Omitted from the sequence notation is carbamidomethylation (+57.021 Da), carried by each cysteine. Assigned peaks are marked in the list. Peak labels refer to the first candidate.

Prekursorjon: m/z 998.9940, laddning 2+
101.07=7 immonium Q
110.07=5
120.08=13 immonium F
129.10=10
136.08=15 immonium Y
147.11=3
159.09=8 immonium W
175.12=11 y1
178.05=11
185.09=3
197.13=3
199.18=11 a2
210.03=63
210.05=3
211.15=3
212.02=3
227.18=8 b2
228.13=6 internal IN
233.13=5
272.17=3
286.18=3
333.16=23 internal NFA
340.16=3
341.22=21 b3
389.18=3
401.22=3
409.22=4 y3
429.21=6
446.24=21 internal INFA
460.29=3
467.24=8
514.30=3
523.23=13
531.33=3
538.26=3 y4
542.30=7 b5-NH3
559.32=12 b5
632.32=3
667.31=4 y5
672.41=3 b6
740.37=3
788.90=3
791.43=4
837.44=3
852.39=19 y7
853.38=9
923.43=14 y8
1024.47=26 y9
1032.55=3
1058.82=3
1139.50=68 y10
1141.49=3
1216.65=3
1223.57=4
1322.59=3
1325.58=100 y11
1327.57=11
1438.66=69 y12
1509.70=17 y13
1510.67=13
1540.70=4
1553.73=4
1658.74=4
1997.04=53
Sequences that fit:
1. LINFALWDTAGQEEYAR (0.99)
Theoretical neutral mass: 1995.9690 Da
Mass error: +2.2 ppm
Cleavages seen: 13 of 16
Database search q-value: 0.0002
Precursor neutral mass: 1995.973 Da
Residues the ladder does not order: G11-Q12, Y15-A16

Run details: Material from Acanthamoeba castellanii str. Neff was analysed. Sample conditions: strain: Neff; material: purified mature cyst walls. Peptides were produced with trypsin as the protease.